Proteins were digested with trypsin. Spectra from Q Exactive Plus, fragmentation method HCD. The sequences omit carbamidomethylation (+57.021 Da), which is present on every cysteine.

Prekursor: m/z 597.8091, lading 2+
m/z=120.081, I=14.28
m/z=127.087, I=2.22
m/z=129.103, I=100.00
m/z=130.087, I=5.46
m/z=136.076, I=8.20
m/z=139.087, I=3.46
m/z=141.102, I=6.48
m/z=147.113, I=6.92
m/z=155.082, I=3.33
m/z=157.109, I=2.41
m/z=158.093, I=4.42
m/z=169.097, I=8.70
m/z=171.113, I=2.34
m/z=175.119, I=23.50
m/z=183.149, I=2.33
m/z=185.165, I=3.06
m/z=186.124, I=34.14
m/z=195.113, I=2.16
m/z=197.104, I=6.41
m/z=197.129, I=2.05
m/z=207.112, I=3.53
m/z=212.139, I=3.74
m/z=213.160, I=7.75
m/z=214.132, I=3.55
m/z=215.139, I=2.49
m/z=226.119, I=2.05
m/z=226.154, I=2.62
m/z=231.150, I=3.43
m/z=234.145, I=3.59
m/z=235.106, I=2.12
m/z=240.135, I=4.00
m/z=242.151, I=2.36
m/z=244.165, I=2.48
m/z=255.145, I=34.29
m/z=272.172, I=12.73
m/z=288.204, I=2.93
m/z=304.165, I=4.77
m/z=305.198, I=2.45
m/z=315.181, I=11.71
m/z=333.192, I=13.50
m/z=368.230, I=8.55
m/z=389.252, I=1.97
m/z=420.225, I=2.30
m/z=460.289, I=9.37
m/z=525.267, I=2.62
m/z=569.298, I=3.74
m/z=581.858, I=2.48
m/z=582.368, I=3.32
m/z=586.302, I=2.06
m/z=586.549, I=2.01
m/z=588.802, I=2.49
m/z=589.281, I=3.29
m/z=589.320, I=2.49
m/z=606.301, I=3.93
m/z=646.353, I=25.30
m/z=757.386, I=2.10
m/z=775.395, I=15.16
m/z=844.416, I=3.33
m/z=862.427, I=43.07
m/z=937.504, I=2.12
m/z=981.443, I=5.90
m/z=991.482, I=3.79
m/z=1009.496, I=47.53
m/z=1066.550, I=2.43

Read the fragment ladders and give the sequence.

With m/z 597.8091 and charge 2+, the precursor has a neutral mass of 1193.604 Da.

Reading from the C-terminal end, the y series starts at water plus a proton (19.018):
y1 175.119: +156.101 = R
y2 288.204: +113.085 = L/I
y3 389.252: +101.048 = T
y4 460.289: +71.037 = A
y(n) 646.353: +186.064 = tentatively W, or A + D, or E + G, order unknown
y(n) 775.395: +129.042 = E
y(n) 862.427: +87.032 = S
y(n) 1009.496: +147.069 = F
How far from the last y ion to MH+? 185.11 = tentatively G + K, order unknown

For the b series, read from the N-terminus and start from a proton (1.007):
b2 186.124: +185.117 = tentatively G + K, order unknown
b3 333.192: +147.068 = F
b4 420.225: +87.033 = S

Sequence with mass gaps: <gap 185.117>FSE<gap 186.064>ATLR. Leu and Ile weigh the same, so both are written L.

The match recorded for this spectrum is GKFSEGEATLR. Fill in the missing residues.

The gap of 185.117 is GK, calculated 185.116.
The gap of 186.064 is GE, calculated 186.064.
Peptide mass: 1193.604 Da (calculated).

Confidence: near certain
What each peak is:
1009.496: y(9)
862.427: y(8)
186.124: b(2)
646.353: y(6)
175.119: y(1)
775.395: y(7)
120.081: imm. F
333.192: b(3)
315.181: b(3)-H2O
460.289: y(4)
169.097: b(2)-NH3
158.093: y(1)-NH3
991.482: y(9)-H2O
569.298: y(10)^2
207.112: int. FS-CO
844.416: y(8)-H2O
288.204: y(2)
215.139: int. TL
588.802: prec-H2O^2
305.198: a(3)
157.109: y(1)-H2O
420.225: b(4)
235.106: int. FS
757.386: y(7)-H2O
197.129: int. TL-H2O
389.252: y(3)